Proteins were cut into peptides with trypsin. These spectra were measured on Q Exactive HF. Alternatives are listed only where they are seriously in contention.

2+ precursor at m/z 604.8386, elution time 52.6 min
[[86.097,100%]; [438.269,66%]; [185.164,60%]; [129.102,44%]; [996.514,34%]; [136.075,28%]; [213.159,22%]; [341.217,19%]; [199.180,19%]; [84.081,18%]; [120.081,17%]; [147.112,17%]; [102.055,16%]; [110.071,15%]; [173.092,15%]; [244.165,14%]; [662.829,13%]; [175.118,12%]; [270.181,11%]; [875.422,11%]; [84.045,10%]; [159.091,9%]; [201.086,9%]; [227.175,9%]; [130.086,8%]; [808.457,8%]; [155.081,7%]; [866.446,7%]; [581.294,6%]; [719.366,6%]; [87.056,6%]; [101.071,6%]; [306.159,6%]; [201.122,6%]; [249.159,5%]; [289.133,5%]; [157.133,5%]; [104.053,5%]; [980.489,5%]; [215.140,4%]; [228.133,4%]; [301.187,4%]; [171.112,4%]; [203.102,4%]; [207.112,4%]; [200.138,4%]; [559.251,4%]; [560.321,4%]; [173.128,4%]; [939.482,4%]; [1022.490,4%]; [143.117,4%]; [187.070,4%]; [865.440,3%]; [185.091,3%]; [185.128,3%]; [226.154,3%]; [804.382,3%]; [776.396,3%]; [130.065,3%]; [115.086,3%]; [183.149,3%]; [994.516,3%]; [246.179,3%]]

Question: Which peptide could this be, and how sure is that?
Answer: VLGMEQLPPPK
Confidence in the match: almost certain
Other contenders: none

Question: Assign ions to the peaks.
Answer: Imm-E-H2O (84.045), Imm-K-NH3 (84.081), Imm-L/I (86.097), Imm-Q (101.071), Imm-E (102.055), Imm-M (104.053), y1-H2O (129.102), y1-NH3 (130.086), internal LG-CO (143.117), y1 (147.112), internal LG (171.112), a2 (185.164), b2 (213.159), y2-H2O (226.154), y2 (244.165), b3 (270.181), y3 (341.217), y4 (438.269), y7 (808.457), y9 (996.514)